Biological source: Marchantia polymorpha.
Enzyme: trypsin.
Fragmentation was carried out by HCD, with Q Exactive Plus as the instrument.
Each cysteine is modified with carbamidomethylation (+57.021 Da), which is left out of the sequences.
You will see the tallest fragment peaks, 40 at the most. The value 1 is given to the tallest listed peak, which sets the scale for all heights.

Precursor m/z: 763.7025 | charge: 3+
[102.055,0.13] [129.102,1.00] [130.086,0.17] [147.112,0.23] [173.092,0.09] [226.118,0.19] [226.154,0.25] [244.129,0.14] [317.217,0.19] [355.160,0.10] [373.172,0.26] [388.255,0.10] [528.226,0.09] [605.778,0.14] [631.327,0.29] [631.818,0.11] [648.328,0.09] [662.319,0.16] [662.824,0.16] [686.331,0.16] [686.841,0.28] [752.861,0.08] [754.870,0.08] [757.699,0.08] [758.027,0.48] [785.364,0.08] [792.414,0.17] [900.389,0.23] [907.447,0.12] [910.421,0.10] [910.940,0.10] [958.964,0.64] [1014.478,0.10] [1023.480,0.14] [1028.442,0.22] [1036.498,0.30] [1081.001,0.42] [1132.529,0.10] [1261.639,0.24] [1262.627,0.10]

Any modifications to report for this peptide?
No, none.

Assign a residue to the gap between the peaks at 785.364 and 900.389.
Gap of 115.025 observed, consistent with residue mass 115.027 for aspartate (D).

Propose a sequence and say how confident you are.
KDEPSEVDQPKEDSGPYAGLK
Confidence: 0.99

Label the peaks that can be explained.
imm(E) 102.055, y1-H2O 129.102, y1-NH3 130.086, y1 147.112, b2-H2O 226.118, internal PK 226.154, b2 244.129, y3 317.217, b3-H2O 355.160, b3 373.172, y4 388.255, internal PSEVD 528.226, y12(2+) 631.327, y13-NH3(2+) 686.841, y14(2+) 752.861, precursor-H2O(3+) 757.699, precursor-NH3(3+) 758.027, b7 785.364, y8 792.414, b8 900.389, y9 907.447, y18(2+) 958.964, y19-H2O(2+) 1014.478, y19(2+) 1023.480, b9 1028.442, y10 1036.498, y20(2+) 1081.001, y12 1261.639